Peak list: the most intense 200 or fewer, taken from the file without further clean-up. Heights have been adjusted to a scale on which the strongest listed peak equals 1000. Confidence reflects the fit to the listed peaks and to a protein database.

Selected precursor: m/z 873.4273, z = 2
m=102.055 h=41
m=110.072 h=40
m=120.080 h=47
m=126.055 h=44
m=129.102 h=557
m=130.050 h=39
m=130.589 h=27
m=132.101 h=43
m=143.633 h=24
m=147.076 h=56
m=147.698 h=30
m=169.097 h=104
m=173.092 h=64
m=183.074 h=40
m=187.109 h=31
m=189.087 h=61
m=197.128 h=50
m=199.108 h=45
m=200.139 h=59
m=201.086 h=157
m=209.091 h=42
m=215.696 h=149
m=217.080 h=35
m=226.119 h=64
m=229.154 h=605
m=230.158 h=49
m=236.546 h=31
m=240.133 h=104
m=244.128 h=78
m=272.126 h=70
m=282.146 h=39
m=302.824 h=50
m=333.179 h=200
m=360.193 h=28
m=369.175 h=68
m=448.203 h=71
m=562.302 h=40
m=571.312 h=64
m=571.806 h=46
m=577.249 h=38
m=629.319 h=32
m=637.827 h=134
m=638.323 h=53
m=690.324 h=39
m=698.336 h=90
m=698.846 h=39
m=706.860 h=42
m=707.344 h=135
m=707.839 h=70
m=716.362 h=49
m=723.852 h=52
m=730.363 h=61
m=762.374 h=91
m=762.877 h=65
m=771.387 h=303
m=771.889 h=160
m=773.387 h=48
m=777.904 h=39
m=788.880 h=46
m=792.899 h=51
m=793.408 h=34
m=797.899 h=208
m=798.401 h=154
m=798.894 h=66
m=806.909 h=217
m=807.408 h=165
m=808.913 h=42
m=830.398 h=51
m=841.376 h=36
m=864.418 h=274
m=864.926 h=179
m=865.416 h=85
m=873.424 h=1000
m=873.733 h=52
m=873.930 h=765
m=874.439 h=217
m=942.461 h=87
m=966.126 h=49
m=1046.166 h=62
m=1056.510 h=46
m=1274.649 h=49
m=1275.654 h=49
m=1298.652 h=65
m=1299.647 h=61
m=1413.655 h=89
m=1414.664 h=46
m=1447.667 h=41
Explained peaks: 102.06 (a1+), 173.09 (a2+), 183.07 (b2-H2O+), 200.14 (int(KA)), 201.09 (b2+), 244.13 (int(DK)), 272.13 (int(VGD)), 282.15 (b3-H2O+), 333.18 (y3+), 448.20 (y4+), 577.25 (y5+), 629.32 (y10-NH3++), 637.83 (y10++), 638.32 (y10++ 13C), 690.32 (y6+), 698.34 (b12-H2O++), 707.34 (b12++), 723.85 (y12++), 762.37 (b13-H2O++), 762.88 (b13-H2O++ 13C), 771.39 (b13++), 771.89 (b13++ 13C), 773.39 (y13++), 797.90 (b14-H2O++), 798.40 (b14-H2O++ 13C), 806.91 (b14++), 807.41 (b14++ 13C), 808.91 (y14++), 864.42 (precursor-H2O++), 864.93 (precursor-H2O++ 13C), 873.42 (precursor++), 873.93 (precursor++ 13C), 942.46 (b8+), 1056.51 (b9+), 1274.65 (y10+), 1275.65 (y10+ 13C), 1298.65 (b11+), 1299.65 (b11+ 13C), 1413.66 (b12+), 1414.66 (b12+ 13C)
Peptide call: EAVGDWRKNIEDKAD (confident)
Mods: none
Elemental formula: C74H116N22O27
Precursor mass error: +1.2 ppm
Share of listed intensity explained: 60%
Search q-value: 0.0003
Measured neutral mass: 1744.840 Da
Residues the ladder does not order: G4-D5, W6-K8

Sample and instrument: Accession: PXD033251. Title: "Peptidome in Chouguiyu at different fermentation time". Species: Siniperca chuatsi. The workflow contained no protease digestion step. Measured on Q Exactive HF (HCD).